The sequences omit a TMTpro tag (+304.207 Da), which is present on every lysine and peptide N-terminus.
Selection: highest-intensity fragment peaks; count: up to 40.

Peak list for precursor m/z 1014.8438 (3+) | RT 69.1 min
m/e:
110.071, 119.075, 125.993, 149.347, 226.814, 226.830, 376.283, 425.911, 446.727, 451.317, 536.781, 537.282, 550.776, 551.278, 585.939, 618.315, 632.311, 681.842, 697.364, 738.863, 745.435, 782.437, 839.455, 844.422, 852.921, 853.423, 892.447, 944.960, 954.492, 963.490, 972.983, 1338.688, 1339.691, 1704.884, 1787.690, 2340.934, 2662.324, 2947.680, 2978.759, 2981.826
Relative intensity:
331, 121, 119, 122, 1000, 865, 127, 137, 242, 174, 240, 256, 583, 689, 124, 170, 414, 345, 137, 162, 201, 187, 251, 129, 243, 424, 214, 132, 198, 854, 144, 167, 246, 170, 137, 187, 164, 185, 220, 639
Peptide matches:
* EAMQAGAHYVGGLDPTSVDGAMEK (0.90)
Modifications: only the fixed ones; Formula: C118[13C]14H210N30[15N]4O43S2; Theoretical neutral mass: 3041.5084 Da; Bonds covered: 11 of 23; Order taken from the database: E1-G6, L13-D14, P15-V18, A21-E23
Annotation: 110.071 H immonium, 451.317 y1, 550.776 b8^2+, 551.278 b8^2+ isotope, 618.315 b3-H2O, 632.311 b9^2+, 681.842 b10^2+, 738.863 b12^2+, 782.437 y4, 839.455 y5, 852.921 b14^2+, 853.423 b14^2+ isotope, 892.447 b6, 954.492 y6, 963.490 b7, 1338.688 y10, 1339.691 y10 isotope

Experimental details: The protein sample was treated with trypsin for digestion. Note that the instrument was Orbitrap Fusion Lumos.